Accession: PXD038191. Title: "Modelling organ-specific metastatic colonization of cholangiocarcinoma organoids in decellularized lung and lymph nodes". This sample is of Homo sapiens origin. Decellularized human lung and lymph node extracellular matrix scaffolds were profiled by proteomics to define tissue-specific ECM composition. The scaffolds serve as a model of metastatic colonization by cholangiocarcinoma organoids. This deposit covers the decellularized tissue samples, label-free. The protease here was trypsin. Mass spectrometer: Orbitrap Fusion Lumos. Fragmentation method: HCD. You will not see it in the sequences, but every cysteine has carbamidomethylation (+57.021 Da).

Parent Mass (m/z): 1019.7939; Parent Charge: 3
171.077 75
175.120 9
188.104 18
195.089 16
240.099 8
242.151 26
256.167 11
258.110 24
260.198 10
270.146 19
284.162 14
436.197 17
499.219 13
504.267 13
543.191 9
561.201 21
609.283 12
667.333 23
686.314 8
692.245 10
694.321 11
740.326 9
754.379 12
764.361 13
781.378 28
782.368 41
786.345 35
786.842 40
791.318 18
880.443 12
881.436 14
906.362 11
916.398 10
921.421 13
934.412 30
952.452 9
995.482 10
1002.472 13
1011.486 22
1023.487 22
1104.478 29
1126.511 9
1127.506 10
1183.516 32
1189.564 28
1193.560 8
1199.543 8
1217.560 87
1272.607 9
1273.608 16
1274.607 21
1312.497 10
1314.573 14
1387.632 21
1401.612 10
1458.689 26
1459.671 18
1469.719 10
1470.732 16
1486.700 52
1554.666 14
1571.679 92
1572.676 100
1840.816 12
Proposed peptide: GHP[+15.9949]GAP[+15.9949]GPSGSP[+15.9949]GLP[+15.9949]GVP[+15.9949]GSMGDMVNYDEIK [0.65]; else other [0.35]
Observed mass: 3056.360 Da
Identified fragments: 171.077 is internal P[+15.9949]G | 195.089 is b2 | 240.099 is internal GSP[+15.9949]-18 | 258.110 is internal GSP[+15.9949] | 260.198 is y2 | 270.146 is internal P[+15.9949]GV | 284.162 is internal P[+15.9949]GL | 436.197 is b5 | 499.219 is internal P[+15.9949]GPSGS | 504.267 is y4 | 561.201 is internal P[+15.9949]GSMGD | 609.283 is b14^2 | 667.333 is y5 | 694.321 is b16^2 | 781.378 is y6 | 786.345 is y14^2 | 786.842 is y14^2 M+1 | 880.443 is y7 | 916.398 is b11-18 | 934.412 is b11 | 1011.486 is y8 | 1104.478 is b13 | 1126.511 is y9 | 1127.506 is y9 M+1 | 1189.564 is a14 | 1199.543 is b14-18 | 1217.560 is b14 | 1314.573 is y11 | 1387.632 is b16 | 1401.612 is y12 | 1486.700 is b17 | 1554.666 is y14-17 | 1571.679 is y14 | 1572.676 is y14 M+1 | 1840.816 is y17